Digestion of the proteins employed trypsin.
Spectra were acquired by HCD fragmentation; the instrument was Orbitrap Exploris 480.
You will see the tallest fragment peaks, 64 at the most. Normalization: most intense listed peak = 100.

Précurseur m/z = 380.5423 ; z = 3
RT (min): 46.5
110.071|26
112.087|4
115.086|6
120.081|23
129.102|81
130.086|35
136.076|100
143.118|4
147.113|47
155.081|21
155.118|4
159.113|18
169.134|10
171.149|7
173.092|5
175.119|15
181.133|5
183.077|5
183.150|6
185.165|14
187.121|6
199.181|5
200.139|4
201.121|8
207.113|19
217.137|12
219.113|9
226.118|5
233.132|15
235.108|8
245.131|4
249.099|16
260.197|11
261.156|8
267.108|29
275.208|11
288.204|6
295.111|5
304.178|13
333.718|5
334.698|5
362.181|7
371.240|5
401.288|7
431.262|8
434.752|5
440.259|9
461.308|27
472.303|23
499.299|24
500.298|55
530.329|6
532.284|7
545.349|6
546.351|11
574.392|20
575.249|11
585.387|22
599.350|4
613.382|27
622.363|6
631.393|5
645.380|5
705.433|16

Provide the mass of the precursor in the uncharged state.
1138.605 Da. Working: subtract the proton mass 1.00728 from the m/z, then multiply by 3.

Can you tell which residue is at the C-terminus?
Lysine (K)

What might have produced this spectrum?
EAAYMISVKK - 0.99

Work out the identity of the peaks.
y1: 147.113
y2: 275.208
y4: 461.308
y5: 574.392
y6: 705.433
y7 2+: 434.752
y1-H2O: 129.102
y1-NH3: 130.086
b2-H2O: 183.077
a2: 173.092
imm(Y): 136.076

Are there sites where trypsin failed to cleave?
No cut occurred after K9, so the count is 1.